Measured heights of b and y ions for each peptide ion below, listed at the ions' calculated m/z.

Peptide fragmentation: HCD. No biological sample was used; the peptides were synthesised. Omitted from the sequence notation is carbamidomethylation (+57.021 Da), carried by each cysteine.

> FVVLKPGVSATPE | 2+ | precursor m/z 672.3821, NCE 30
148.060: 2 [y1]
245.113: 100 [y2]
247.144: 18 [b2]
346.161: 5 [y3]
346.213: 15 [b3]
459.297: 5 [b4]
464.287: 1 [b9^2+]
499.805: 1 [b10^2+]
504.230: 1 [y5]
549.314: 1 [y11^2+]
550.329: 1 [b11^2+]
587.392: 1 [b5]
684.444: 1 [b6]
741.466: 1 [b7]
757.373: 6 [y8]
840.534: 2 [b8]
885.468: 3 [y9]
927.566: 1 [b9]
1097.620: 5 [y11]
1099.651: 13 [b11]
1196.688: 1 [y12]

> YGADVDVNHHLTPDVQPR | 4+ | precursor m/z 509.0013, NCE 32
175.119: 14 [y1]
221.092: 32 [b2]
272.172: 43 [y2]
292.129: 10 [b3]
356.193: 65 [y6^2+]
400.230: 28 [y3]
406.717: 2 [y7^2+]
407.156: 16 [b4]
441.542: 3 [b12^3+]
499.299: 66 [y4]
506.225: 6 [b5]
531.788: 3 [y9^2+]
554.744: 22 [b10^2+]
600.318: 6 [y10^2+]
611.286: 6 [b11^2+]
614.326: 47 [y5]
621.251: 6 [b6]
657.339: 6 [y11^2+]
661.810: 13 [b12^2+]
706.873: 9 [y12^2+]
711.378: 100 [y6]
764.387: 24 [y13^2+]
767.850: 15 [b14^2+]
812.426: 15 [y7]
813.921: 8 [y14^2+]
817.384: 10 [b15^2+]
871.434: 12 [y15^2+]
925.510: 12 [y8]
971.422: 3 [b9]
1062.569: 8 [y9]
1108.481: 2 [b10]

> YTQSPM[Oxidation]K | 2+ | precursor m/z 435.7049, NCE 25
147.113: 11 [y1]
265.118: 65 [b2]
294.148: 2 [y2]
303.649: 8 [y5^2+]
354.173: 12 [y6^2+]
391.201: 32 [y3]
393.177: 3 [b3]
478.233: 48 [y4]
480.209: 2 [b4]
606.292: 100 [y5]
707.339: 72 [y6]

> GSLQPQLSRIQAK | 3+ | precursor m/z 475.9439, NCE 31
145.061: 3 [b2]
147.113: 5 [y1]
218.150: 4 [y2]
230.150: 1 [y4^2+]
258.145: 3 [b3]
346.208: 1 [y3]
351.716: 1 [y6^2+]
386.203: 2 [b4]
408.259: 1 [y7^2+]
459.293: 1 [y4]
472.288: 5 [y8^2+]
484.270: 1 [b9^2+]
520.814: 100 [y9^2+]
584.844: 5 [y10^2+]
615.394: 1 [y5]
641.385: 3 [y11^2+]
702.426: 3 [y6]
815.510: 6 [y7]
943.568: 3 [y8]
967.532: 1 [b9]
1040.621: 2 [y9]

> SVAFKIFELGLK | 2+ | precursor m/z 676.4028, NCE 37
147.113: 35 [y1]
187.108: 100 [b2]
258.145: 81 [b3]
260.197: 16 [y2]
317.218: 35 [y3]
405.213: 7 [b4]
430.302: 43 [y4]
474.300: 16 [y8^2+]
518.297: 5 [b9^2+]
533.308: 5 [b5]
547.834: 6 [y9^2+]
559.345: 24 [y5]
583.353: 10 [y10^2+]
632.887: 3 [y11^2+]
646.392: 12 [b6]
706.413: 72 [y6]
793.461: 4 [b7]
819.497: 84 [y7]
922.503: 5 [b8]
947.592: 53 [y8]
1092.609: 3 [b10]
1094.661: 20 [y9]
1165.698: 28 [y10]

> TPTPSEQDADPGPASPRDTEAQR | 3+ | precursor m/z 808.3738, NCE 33
175.119: 3 [y1]
199.108: 10 [b2]
300.155: 4 [b3]
374.215: 3 [y3]
604.305: 5 [y5]
691.345: 100 [y13^2+]
784.377: 6 [y15^2+]
841.890: 5 [y16^2+]
905.919: 4 [y17^2+]
970.441: 3 [y18^2+]
1013.957: 3 [y19^2+]
1042.432: 5 [b10]
1062.483: 12 [y20^2+]
1113.007: 4 [y21^2+]

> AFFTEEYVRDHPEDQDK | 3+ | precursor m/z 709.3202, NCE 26
147.113: 6 [y1]
219.113: 24 [b2]
366.181: 8 [b3]
390.198: 7 [y3]
467.229: 2 [b4]
570.257: 2 [y9^2+]
619.792: 2 [y10^2+]
698.320: 3 [b11^2+]
701.323: 11 [y11^2+]
731.321: 15 [y6]
765.845: 13 [y12^2+]
830.366: 19 [y13^2+]
868.380: 3 [y7]
868.881: 6 [b14^2+]
880.890: 68 [y14^2+]
932.910: 5 [b15^2+]
954.424: 100 [y15^2+]
990.424: 10 [b16^2+]
1027.958: 2 [y16^2+]

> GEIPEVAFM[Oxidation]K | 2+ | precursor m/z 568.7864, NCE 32
147.113: 8 [y1]
187.071: 41 [b2]
294.148: 9 [y2]
300.155: 6 [b3]
397.208: 8 [b4]
419.212: 100 [y7^2+]
441.217: 9 [y3]
475.754: 5 [y8^2+]
512.254: 16 [y4]
611.322: 23 [y5]
740.365: 16 [y6]
837.417: 83 [y7]
950.502: 3 [y8]

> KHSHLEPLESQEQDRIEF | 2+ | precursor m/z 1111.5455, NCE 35
266.161: 42 [b2]
353.193: 26 [b3]
490.252: 45 [b4]
564.314: 78 [y4]
603.336: 56 [b5]
679.341: 10 [y5]
697.333: 3 [y11^2+]
732.379: 100 [b6]
745.860: 5 [y12^2+]
807.400: 20 [y6]
829.432: 3 [b7]
829.892: 2 [b14^2+]
907.943: 12 [b15^2+]
935.453: 41 [y15^2+]
936.442: 10 [y7]
942.516: 8 [b8]
964.485: 20 [b16^2+]
978.969: 44 [y16^2+]
1029.006: 19 [b17^2+]
1047.498: 65 [y17^2+]
1064.501: 8 [y8]
1071.558: 13 [b9]
1151.533: 41 [y9]
1158.590: 2 [b10]
1280.575: 12 [y10]
1393.659: 4 [y11]
1415.691: 2 [b12]
1490.712: 73 [y12]
1619.755: 13 [y13]

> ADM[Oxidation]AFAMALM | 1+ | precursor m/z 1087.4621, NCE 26
334.107: 10 [b3]
405.144: 13 [b4]
552.212: 32 [b5]
623.249: 60 [b6]
754.290: 65 [b7]
825.327: 100 [b8]
938.411: 52 [b9]

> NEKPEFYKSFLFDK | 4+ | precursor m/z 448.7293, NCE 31
147.113: 40 [y1]
205.108: 11 [y3^2+]
244.093: 3 [b2]
261.650: 3 [y4^2+]
262.140: 45 [y2]
346.175: 1 [b8^3+]
409.208: 100 [y3]
442.747: 9 [y7^2+]
474.243: 18 [y11^3+]
516.941: 6 [y12^3+]
522.292: 31 [y4]
524.279: 18 [y8^2+]
559.956: 1 [y13^3+]
562.275: 1 [b9^2+]
597.813: 18 [y9^2+]
635.809: 2 [b10^2+]
662.335: 6 [y10^2+]
669.361: 7 [y5]
710.861: 35 [y11^2+]
745.352: 1 [b6]
756.393: 29 [y6]
774.909: 1 [y12^2+]
839.430: 1 [y13^2+]
884.488: 9 [y7]
908.415: 1 [b7]
1047.551: 4 [y8]
1194.619: 3 [y9]
1323.662: 1 [y10]

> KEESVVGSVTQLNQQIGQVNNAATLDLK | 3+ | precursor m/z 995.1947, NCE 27
147.113: 7 [y1]
258.145: 2 [b2]
260.197: 17 [y2]
375.224: 25 [y3]
387.187: 4 [b3]
458.243: 1 [b9^2+]
474.219: 3 [b4]
488.308: 13 [y4]
508.767: 2 [b10^2+]
529.796: 1 [y10^2+]
572.796: 3 [b11^2+]
573.288: 26 [b5]
589.356: 24 [y5]
593.825: 2 [y11^2+]
622.336: 4 [y12^2+]
629.338: 4 [b12^2+]
660.393: 20 [y6]
672.356: 40 [b6]
678.878: 9 [y13^2+]
686.359: 5 [b13^2+]
729.378: 8 [b7]
731.430: 13 [y7]
742.907: 5 [y14^2+]
750.389: 20 [b14^2+]
806.936: 8 [y15^2+]
814.418: 30 [b15^2+]
816.410: 11 [b8]
845.473: 15 [y8]
863.958: 3 [y16^2+]
870.960: 12 [b16^2+]
899.471: 6 [b17^2+]
915.478: 23 [b9]
920.500: 2 [y17^2+]
959.516: 54 [y9]
963.500: 5 [b18^2+]
1013.034: 6 [b19^2+]
1016.526: 12 [b10]
1035.053: 4 [y19^2+]
1058.584: 31 [y10]
1070.056: 2 [b20^2+]
1084.587: 2 [y20^2+]
1127.077: 2 [b21^2+]
1128.103: 1 [y21^2+]
1144.584: 18 [b11]
1156.614: 3 [y22^2+]
1162.596: 3 [b22^2+]
1186.643: 11 [y11]
1198.114: 2 [b23^2+]
1206.148: 1 [y23^2+]
1243.664: 100 [y12]
1248.638: 1 [b24^2+]
1255.682: 2 [y24^2+]
1257.668: 19 [b12]
1356.748: 29 [y13]
1363.720: 1 [y26^2+]
1371.711: 10 [b13]
1484.807: 7 [y14]
1499.770: 6 [b14]
1612.865: 2 [y15]
1627.829: 6 [b15]
1726.908: 3 [y16]
1740.913: 3 [b16]

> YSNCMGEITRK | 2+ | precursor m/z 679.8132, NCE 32
147.113: 5 [y1]
251.103: 20 [b2]
303.214: 9 [y2]
352.208: 1 [y6^2+]
365.146: 11 [b3]
404.262: 22 [y3]
417.729: 1 [y7^2+]
497.744: 19 [y8^2+]
517.346: 27 [y4]
525.176: 11 [b4]
554.766: 41 [y9^2+]
598.282: 48 [y10^2+]
606.760: 2 [b10^2+]
646.388: 12 [y5]
656.217: 2 [b5]
703.410: 100 [y6]
834.450: 61 [y7]
842.281: 1 [b7]
994.481: 39 [y8]
1108.524: 27 [y9]
1195.556: 15 [y10]
1212.514: 3 [b10]